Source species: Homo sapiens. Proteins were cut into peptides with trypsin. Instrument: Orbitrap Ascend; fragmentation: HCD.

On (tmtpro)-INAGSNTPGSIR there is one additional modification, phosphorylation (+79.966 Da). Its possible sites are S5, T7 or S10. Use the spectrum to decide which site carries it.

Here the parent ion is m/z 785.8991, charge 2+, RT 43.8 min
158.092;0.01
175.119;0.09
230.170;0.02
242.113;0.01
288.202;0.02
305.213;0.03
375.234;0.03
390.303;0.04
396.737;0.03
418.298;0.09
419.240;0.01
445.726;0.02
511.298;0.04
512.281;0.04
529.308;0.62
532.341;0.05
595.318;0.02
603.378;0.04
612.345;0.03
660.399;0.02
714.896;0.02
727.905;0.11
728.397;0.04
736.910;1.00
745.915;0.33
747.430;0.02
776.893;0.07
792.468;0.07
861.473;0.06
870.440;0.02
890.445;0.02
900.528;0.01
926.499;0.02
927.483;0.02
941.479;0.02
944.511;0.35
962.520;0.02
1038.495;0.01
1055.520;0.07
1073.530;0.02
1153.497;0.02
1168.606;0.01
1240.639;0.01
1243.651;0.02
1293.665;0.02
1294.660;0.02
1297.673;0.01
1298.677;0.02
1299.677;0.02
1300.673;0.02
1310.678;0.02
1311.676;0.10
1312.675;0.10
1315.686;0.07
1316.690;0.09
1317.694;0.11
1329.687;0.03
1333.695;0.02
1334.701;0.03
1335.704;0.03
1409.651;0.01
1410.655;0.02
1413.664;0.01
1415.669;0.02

Evidence: b5 at 747.430 and b6 at 861.473. Fits T7. Does not fit S5. Ion(s) y3 at 375.234 and y5 at 529.308: match for T7, no match for S10. Assigned site T7: (tmtpro)-INAGSNT(ph)PGSIR.

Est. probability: 99%
Ions assigned: [(158.09, "y1-NH3"), (175.12, "y1"), (242.11, "int PGS"), (288.20, "y2"), (305.21, "tag ion"), (375.23, "y3"), (390.30, "a1"), (418.30, "b1"), (511.30, "y5-H2O"), (512.28, "y5-NH3"), (529.31, "y5"), (532.34, "b2"), (603.38, "b3"), (612.35, "y6-H3PO4"), (660.40, "b4"), (736.91, "prec-H3PO4²⁺"), (747.43, "b5"), (776.89, "prec-H2O²⁺"), (861.47, "b6"), (870.44, "y9-H3PO4"), (941.48, "y10-H3PO4"), (944.51, "b7-H3PO4"), (1055.52, "y11-H3PO4"), (1153.50, "y11")]